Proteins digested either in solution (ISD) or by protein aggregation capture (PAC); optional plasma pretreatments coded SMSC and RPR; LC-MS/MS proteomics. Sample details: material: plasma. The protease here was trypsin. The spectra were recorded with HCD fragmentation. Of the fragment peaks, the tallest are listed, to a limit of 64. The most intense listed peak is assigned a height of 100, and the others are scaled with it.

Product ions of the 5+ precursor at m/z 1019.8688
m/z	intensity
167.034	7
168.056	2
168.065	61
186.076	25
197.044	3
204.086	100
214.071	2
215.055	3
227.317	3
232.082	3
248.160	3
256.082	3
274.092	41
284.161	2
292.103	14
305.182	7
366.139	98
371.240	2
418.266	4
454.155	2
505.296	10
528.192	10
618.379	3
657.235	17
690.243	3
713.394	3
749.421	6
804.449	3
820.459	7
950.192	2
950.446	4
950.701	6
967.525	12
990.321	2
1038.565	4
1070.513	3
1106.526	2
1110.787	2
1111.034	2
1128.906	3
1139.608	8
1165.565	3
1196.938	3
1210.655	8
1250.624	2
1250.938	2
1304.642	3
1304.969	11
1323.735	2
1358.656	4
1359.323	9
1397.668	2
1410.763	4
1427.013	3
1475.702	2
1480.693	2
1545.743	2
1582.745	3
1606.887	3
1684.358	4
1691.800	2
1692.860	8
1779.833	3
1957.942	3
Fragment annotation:
ox HexNAc-2H2O: 168.065
ox HexNAc-H2O: 186.076
ox HexNAc: 204.086
y2: 248.160
ox NeuAc-H2O: 274.092
int. SPV: 284.161
ox NeuAc: 292.103
y3: 305.182
ox HexHexNAc: 366.139
y4: 418.266
y5: 505.296
ox Hex2HexNAc: 528.192
y6: 618.379
ox HexHexNAcNeuAc: 657.235
y7: 749.421
y8: 820.459
y9: 967.525
y10: 1038.565
Y1+++: 1128.906
y11: 1139.608
y12: 1210.655
Y4+++: 1304.642
Y4+++ iso1: 1304.969
y13: 1323.735
Y5+++: 1358.656
y14: 1410.763
y16: 1606.887
Y1++: 1692.860
Peptide: QLAHQSN(+1913.68)STNIFFSPVSIATAFAMLSLGTK [90%]
Molecular formula: C216H344N42O96S; Monoisotopic mass: 5094.3048 Da; Error: +0.6 ppm; Backbone bonds with an ion: 14 of 29; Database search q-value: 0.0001; Measured neutral mass: 5094.308 Da; Order taken from the database: Q1-S14, P15-V16, T29-K30